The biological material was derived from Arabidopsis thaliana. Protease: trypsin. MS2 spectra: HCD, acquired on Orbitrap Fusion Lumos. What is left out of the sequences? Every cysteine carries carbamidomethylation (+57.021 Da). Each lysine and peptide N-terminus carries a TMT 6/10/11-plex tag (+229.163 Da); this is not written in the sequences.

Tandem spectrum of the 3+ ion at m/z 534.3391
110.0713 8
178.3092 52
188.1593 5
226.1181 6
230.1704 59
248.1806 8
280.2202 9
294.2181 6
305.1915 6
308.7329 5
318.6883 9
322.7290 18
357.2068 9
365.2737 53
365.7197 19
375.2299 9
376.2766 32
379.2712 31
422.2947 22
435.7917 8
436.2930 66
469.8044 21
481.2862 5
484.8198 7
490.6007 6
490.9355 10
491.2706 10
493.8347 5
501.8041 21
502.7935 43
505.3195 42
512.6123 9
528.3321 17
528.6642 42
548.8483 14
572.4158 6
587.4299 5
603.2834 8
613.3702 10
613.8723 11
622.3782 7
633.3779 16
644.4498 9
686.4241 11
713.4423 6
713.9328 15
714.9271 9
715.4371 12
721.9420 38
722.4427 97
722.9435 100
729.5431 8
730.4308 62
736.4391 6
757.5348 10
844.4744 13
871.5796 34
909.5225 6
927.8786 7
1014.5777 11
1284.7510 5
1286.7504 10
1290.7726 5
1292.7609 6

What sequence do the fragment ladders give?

With a charge of 3+, the precursor at m/z 534.3391 amounts to 1599.995 Da as a neutral molecule.

y ladder, starting at 19.018 for water plus a proton, read from the C-terminus:
y1 376.2766: +357.2588 = K(+229.16)
y2 505.3195: +129.0429 = E
y3 633.3779: +128.0584 = Q
y4 730.4308: +97.0529 = P
y5 844.4744: +114.0436 = N
y7 1014.5777: +170.1033 = a gap that fits A + V, or G + L/I (order open)
From the final y ion to the full peptide (MH+): 586.43 = K(+229.16) with the terminal +229.16

b ladder, starting at 1.007 for a proton, read from the N-terminus:
b1 587.4299: +586.4226 = K(+229.16) with the terminal +229.16
b2 644.4498: +57.0199 = G
b3 757.5348: +113.0850 = L/I
b4 871.5796: +114.0448 = N

KGINPQEK is the matched peptide, and its calculated mass is 1599.992 Da. The mass differences alone cannot distinguish L from I.

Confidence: secure, 99%
Annotation: 376.2766 [y1], 505.3195 [y2], 633.3779 [y3], 730.4308 [y4], 365.7197 [y4 2+], 844.4744 [y5], 1014.5777 [y7], 587.4299 [b1], 294.2181 [b1 2+], 644.4498 [b2], 322.7290 [b2 2+], 757.5348 [b3], 379.2712 [b3 2+], 871.5796 [b4], 436.2930 [b4 2+], 484.8198 [b5 2+], 548.8483 [b6 2+], 613.3702 [b7 2+], 357.2068 [y4-NH3 2+], 729.5431 [a3], 528.3321 [precursor-H2O 3+], 528.6642 [precursor-NH3 3+], 230.1704 [cleaved tag], 613.8723 [b7 2+ 13C]